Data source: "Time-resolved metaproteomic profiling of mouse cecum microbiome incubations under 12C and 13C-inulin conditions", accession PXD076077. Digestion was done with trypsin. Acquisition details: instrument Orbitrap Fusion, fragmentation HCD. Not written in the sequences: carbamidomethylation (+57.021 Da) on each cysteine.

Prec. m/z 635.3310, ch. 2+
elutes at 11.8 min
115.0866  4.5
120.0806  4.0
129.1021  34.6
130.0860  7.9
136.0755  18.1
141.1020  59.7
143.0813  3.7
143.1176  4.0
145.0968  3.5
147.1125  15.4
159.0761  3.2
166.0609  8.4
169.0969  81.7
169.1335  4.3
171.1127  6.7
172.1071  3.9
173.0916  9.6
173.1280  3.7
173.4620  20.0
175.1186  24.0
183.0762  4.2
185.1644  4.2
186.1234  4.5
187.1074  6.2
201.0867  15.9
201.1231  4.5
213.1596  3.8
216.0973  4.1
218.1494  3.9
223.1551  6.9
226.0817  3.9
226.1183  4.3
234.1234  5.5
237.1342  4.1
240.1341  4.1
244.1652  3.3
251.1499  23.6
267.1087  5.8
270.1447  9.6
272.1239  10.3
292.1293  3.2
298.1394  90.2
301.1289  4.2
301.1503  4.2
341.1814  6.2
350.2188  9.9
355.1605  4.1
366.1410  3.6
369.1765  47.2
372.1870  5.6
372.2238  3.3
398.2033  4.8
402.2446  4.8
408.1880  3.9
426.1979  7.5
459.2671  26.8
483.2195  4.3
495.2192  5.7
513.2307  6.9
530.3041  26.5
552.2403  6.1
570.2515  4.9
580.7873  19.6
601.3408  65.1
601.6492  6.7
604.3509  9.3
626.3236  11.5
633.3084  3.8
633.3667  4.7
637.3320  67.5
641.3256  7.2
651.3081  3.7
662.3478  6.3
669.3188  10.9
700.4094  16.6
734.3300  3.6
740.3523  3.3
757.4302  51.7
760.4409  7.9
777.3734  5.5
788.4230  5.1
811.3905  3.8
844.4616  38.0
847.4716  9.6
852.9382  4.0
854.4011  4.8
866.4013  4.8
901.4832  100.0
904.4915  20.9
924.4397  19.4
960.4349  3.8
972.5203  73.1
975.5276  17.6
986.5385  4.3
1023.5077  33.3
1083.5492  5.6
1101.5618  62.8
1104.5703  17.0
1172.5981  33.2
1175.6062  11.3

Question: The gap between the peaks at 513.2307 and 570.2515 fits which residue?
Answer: The peaks are 57.0208 apart, matching glycine (G) with residue mass 57.0215.

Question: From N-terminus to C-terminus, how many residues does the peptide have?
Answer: 15 amino acid residues.

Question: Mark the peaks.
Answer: {"y1 +R": 175.12, "y4 +GAV": 402.24, "y5 +G": 459.27, "y6 +A": 530.30, "y7 +A": 601.34, "y8 +V": 700.41, "y9 +G": 757.43, "y10 +S": 844.46, "y11 +G": 901.48, "y12 +A": 972.52, "y13 +E": 1101.56, "y14 +A": 1172.60, "b2 +PA": 169.10, "b3 +E": 298.14, "b4 +A": 369.18, "b5 +G": 426.20, "b6 +S": 513.23, "b7 +G": 570.25, "b8 +V": 669.32, "b9 +A": 740.35, "b10 +A": 811.39, "y13-H2O": 1083.55, "b5-H2O": 408.19, "b6-H2O": 495.22, "b7-H2O": 552.24, "b8-H2O": 651.31, "a2": 141.10, "a3": 270.14, "a4": 341.18, "a5": 398.20, "a8": 641.33, "precursor-H2O++": 626.32, "internal AA-CO": 115.09, "internal AA": 143.08, "internal VA-CO": 143.12, "internal VA": 171.11, "internal AE-CO": 173.09, "internal AE-H2O": 183.08, "internal AE": 201.09, "internal AGS": 216.10, "internal AEA": 272.12, "internal GSGV": 301.15}

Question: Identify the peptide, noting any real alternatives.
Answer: PAEAGSGVAAGGAVR - very high